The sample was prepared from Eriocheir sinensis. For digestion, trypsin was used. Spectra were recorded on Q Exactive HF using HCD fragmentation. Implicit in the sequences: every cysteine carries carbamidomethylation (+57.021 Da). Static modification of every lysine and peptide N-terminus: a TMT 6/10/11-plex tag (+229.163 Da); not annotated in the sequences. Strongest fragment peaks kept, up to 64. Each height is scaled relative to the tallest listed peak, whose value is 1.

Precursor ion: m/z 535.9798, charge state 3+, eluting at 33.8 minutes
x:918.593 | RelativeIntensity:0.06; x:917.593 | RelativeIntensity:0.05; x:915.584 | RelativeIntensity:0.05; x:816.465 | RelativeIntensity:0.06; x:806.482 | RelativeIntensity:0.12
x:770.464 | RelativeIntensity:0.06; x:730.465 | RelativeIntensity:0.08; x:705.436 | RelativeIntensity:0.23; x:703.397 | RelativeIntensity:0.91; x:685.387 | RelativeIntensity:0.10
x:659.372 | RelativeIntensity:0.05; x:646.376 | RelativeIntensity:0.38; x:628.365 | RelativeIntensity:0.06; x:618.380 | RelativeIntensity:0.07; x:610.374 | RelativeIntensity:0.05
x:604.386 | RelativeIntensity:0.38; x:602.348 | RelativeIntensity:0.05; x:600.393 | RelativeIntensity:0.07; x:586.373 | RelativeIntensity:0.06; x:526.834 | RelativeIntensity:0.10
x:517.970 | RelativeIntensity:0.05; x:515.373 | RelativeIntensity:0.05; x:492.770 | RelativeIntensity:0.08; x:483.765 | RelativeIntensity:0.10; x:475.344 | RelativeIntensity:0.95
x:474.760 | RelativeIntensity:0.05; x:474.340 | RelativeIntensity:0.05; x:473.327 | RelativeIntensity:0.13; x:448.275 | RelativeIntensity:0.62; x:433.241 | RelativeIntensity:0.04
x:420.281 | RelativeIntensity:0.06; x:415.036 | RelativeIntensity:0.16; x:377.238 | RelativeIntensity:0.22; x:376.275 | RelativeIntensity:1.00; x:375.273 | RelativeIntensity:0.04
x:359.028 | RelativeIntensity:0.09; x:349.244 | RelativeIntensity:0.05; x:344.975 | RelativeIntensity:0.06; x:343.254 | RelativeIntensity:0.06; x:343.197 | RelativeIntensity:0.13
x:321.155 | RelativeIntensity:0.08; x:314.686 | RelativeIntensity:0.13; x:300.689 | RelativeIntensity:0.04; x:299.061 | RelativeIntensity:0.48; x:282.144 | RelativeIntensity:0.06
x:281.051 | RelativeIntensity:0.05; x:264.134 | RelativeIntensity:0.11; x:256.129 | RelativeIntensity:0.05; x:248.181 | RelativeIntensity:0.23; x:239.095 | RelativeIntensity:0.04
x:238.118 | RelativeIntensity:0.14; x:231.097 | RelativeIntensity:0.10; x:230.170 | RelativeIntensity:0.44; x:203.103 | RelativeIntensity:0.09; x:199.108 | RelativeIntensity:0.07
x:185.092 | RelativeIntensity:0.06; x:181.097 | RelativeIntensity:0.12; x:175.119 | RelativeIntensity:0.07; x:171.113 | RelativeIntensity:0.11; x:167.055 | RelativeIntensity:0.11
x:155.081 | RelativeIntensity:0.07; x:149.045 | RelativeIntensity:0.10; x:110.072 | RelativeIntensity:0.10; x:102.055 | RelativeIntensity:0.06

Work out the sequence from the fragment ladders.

With m/z 535.9798 and charge 3+, the precursor has a neutral mass of 1604.918 Da.

y ladder as read from the C-terminus, with water plus a proton (19.018) as the base:
y1 376.275: +357.257 = K(+229.16)
y2 475.344: +99.069 = V
y3 604.386: +129.042 = E
y4 705.436: +101.050 = T
y5 806.482: +101.046 = T
From the last y ion to the intact peptide (MH+): 799.44 = a gap, left open

Starting from a proton (1.007), the b series reads from the N-terminus:
b1 377.238: +376.231 = F with the terminal +229.16
b2 448.275: +71.037 = A
b4 646.376: +198.101 = maybe P + T; order not shown
b5 703.397: +57.021 = G

Joining the ladders at b 703.397 and y 806.482: 97.05 = P

So far the sequence reads FA{198.101}GPTTEVK, with masses in place of the unread parts.

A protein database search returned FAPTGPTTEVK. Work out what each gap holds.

198.101 = PT (calculated 198.100)
Its calculated mass is 1604.918 Da, and the precursor gives 1604.918.

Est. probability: 99%
Peak annotations: 102.055 imm. E, 155.081 int(GP), 171.113 int(PT-CO), 181.097 int(PT-H2O), 185.092 int(TT-H2O), 199.108 int(PT), 203.103 int(TT), 230.170 intact tag, 231.097 int(TE), 238.118 int(PTG-H2O), 256.129 int(PTG), 349.244 a1, 376.275 y1, 377.238 b1, 420.281 a2, 448.275 b2, 475.344 y2, 586.373 y3-H2O, 604.386 y3, 618.380 a4, 628.365 b4-H2O, 646.376 b4, 685.387 b5-H2O, 703.397 b5, 705.436 y4, 806.482 y5